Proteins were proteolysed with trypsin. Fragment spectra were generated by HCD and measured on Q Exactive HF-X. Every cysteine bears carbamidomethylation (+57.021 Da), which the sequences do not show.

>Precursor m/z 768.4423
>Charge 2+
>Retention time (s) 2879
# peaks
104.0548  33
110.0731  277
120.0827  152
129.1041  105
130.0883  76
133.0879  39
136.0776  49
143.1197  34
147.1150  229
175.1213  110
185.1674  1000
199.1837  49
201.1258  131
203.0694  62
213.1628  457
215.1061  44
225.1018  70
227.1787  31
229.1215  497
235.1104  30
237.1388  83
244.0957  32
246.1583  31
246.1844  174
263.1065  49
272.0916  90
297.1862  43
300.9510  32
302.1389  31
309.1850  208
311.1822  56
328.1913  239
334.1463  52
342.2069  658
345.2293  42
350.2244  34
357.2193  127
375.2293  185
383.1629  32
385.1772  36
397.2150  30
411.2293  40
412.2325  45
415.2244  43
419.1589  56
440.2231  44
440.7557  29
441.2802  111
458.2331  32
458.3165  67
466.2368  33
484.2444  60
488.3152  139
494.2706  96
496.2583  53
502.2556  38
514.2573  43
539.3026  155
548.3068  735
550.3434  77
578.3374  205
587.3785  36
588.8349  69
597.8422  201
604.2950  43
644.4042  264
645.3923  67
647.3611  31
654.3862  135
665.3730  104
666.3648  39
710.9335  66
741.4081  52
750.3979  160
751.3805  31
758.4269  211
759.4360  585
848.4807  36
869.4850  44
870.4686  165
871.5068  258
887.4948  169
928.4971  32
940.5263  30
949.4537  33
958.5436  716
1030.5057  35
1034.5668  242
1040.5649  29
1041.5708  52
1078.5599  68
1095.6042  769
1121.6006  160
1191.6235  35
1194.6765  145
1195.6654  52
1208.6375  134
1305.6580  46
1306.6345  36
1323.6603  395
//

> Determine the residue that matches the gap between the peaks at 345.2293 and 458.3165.
The residue mass of leucine or isoleucine (L/I) is 113.0841, which matches the gap of 113.0872.

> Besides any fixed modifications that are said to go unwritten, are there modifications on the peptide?
No modifications to list.

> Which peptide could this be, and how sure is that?
DLLVHSINGEIVAR 99%

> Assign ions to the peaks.
| m/z | ion |
|---|---|
| 110.0731 | immonium H |
| 175.1213 | y1 |
| 185.1674 | internal LV-CO |
| 199.1837 | internal LL-CO |
| 201.1258 | a2 |
| 213.1628 | internal LV |
| 225.1018 | internal HS |
| 227.1787 | internal LL |
| 229.1215 | b2 |
| 237.1388 | internal VH |
| 246.1583 | y2 |
| 342.2069 | b3 |
| 345.2293 | y3 |
| 350.2244 | internal LVH |
| 441.2802 | b4 |
| 458.3165 | y4 |
| 539.3026 | y10-H2O++ |
| 548.3068 | y10++ |
| 550.3434 | a5 |
| 578.3374 | b5 |
| 588.8349 | y11-H2O++ |
| 597.8422 | y11++ |
| 647.3611 | b6-H2O |
| 654.3862 | y12++ |
| 665.3730 | b6 |
| 710.9335 | y13++ |
| 758.4269 | y7 |
| 759.4360 | parent-H2O++ |
| 871.5068 | y8 |
| 940.5263 | y9-H2O |
| 958.5436 | y9 |
| 1078.5599 | b10 |
| 1095.6042 | y10 |
| 1194.6765 | y11 |